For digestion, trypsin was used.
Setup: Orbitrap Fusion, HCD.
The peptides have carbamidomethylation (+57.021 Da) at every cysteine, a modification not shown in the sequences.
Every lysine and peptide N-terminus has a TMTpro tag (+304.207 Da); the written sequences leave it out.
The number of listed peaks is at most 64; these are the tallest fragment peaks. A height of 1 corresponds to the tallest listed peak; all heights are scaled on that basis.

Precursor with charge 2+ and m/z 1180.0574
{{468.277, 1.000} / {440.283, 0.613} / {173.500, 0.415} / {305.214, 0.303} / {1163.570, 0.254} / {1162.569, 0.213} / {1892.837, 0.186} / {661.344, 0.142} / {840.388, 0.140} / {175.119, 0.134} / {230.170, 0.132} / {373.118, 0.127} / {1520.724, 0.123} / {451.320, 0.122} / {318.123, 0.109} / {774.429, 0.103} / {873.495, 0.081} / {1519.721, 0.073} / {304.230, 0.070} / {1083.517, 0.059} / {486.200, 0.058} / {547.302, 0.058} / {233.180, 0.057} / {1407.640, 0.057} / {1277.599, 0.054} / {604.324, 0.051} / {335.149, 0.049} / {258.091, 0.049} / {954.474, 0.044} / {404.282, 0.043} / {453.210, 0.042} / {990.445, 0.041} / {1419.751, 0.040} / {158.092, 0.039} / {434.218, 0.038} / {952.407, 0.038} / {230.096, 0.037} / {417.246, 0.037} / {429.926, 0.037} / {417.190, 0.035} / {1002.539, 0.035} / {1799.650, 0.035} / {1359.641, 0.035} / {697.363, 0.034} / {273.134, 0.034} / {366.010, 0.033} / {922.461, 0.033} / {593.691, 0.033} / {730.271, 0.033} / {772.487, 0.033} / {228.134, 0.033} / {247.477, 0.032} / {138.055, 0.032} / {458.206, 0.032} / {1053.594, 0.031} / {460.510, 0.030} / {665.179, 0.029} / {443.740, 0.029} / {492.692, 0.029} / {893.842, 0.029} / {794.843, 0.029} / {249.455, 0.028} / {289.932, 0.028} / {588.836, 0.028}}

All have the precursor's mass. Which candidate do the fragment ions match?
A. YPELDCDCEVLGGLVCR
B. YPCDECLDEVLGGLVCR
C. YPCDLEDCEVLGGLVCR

Candidate C, YPCDLEDCEVLGGLVCR. Matched fragment ions of the b and y series: 12 for A, 12 for B and 14 for C.

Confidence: very strong, 99%
Peak identities: y1 (175.119), y2 (335.149), y3 (434.218), y4 (547.302), y5 (604.324), y6 (661.344), y7 (774.429), y8 (873.495), y9 (1002.539), y10 (1162.569), y11 (1277.599), y13 (1519.721), b1 (468.277), b4 (840.388), y1-NH3 (158.092), y2-NH3 (318.123), y3-NH3 (417.190), a1 (440.283), a3 (697.363), LGG internal (228.134), PC-CO internal (230.096), PC internal (258.091), PCD internal (373.118), PCDL internal (486.200), PCDLED internal (730.271), tag ion (305.214), y10 isotope (1163.570), y13 isotope (1520.724)